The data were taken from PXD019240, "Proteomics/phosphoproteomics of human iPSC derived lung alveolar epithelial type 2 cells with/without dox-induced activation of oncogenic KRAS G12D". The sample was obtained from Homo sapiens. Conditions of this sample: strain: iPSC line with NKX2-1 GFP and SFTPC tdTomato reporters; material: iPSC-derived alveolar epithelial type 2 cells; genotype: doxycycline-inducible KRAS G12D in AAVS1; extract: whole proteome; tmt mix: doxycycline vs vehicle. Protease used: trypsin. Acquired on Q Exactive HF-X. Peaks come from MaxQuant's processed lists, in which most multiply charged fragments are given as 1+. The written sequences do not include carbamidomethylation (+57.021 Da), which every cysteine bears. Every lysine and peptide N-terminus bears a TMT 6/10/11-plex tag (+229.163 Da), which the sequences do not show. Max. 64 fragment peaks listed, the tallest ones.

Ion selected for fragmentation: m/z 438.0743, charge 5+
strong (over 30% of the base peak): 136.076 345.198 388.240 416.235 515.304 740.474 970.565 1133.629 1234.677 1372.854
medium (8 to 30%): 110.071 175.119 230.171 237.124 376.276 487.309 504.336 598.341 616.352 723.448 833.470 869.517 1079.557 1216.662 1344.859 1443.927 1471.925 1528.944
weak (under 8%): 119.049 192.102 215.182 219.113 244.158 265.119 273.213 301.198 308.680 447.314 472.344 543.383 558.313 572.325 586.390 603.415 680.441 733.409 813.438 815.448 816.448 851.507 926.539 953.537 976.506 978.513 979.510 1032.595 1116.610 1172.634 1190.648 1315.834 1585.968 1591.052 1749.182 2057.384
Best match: KKEAGGGGVGGPGAK, probability 0.90
Modifications: only the fixed ones
Elemental formula: C85[13C]16H172N22[15N]4O26
Monoisotopic mass: 2185.3354 Da
Mass error: -0.1 ppm
Explained intensity: 18%
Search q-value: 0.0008
From protein: SERPINE1 mRNA-binding protein 1 (SERBP1, Q8NC51)
Residues: 38-52
Taxon: Homo sapiens
Fragment matches: b8 at 1372.854, b10 at 1528.944, y3 at 504.336, intact tag at 230.171, y3-17 at 487.309, a9 at 1443.927, y1 at 376.276, a8 at 1344.859, b9 at 1471.925, b7 at 1315.834, b11 at 1585.968, y2 at 447.314, y4^2 at 301.198, y3-17^2 at 244.158